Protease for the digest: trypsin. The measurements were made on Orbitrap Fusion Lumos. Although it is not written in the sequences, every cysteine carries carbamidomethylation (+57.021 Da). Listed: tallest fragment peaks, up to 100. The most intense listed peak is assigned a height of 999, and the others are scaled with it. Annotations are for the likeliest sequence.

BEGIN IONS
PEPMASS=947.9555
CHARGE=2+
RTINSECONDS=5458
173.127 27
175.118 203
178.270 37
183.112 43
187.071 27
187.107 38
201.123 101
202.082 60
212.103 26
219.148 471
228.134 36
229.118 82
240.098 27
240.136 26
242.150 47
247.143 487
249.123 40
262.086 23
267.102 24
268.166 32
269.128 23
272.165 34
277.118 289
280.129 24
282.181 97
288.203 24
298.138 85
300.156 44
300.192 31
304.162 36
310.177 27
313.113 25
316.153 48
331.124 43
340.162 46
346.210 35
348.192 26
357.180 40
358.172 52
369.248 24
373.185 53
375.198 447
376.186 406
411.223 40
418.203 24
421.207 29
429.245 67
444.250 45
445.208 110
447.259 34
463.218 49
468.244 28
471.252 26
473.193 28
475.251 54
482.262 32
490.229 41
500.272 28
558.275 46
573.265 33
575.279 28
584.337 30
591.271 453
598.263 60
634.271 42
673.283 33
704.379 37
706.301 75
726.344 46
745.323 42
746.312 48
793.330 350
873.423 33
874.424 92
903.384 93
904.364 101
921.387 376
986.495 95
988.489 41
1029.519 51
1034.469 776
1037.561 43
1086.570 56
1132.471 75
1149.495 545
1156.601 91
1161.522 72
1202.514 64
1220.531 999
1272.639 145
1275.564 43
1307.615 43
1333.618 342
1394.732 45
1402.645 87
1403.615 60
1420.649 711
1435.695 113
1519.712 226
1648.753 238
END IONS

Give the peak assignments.
173.127 is internal SL-CO, 175.118 is y1, 183.112 is internal SL-H2O, 187.071 is internal AD, 187.107 is internal VS, 201.123 is internal SL, 219.148 is a2, 229.118 is internal EV, 242.150 is internal LQ, 247.143 is b2, 249.123 is internal FE-CO, 277.118 is internal FE, 282.181 is internal VSL-H2O, 300.156 is internal LAD, 300.192 is internal VSL, 304.162 is y2, 313.113 is internal QSD-H2O, 331.124 is internal QSD, 348.192 is a3, 358.172 is b3-H2O, 375.198 is y3, 376.186 is b3, 447.259 is a4, 463.218 is internal FEVS, 473.193 is y4-NH3, 475.251 is b4, 490.229 is y4, 573.265 is y5-H2O, 591.271 is y5, 706.301 is y6, 793.330 is y7, 903.384 is y8-H2O, 904.364 is y8-NH3, 921.387 is y8, 1034.469 is y9, 1132.471 is y10-NH3, 1149.495 is y10, 1202.514 is y11-H2O, 1220.531 is y11, 1333.618 is y12, 1402.645 is y13-H2O, 1403.615 is y13-NH3, 1420.649 is y13, 1519.712 is y14, 1648.753 is y15

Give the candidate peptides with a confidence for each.
1. VFEVSLADLQSDTDAER	firm, 99%

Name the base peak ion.
m/z 1220.531 is due to y11, that is, the last 11 residues (ADLQSDTDAER), charge 1+.

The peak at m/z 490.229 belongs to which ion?
m/z 490.229 corresponds to y4, i.e. the last 4 residues (DAER), charge 1+.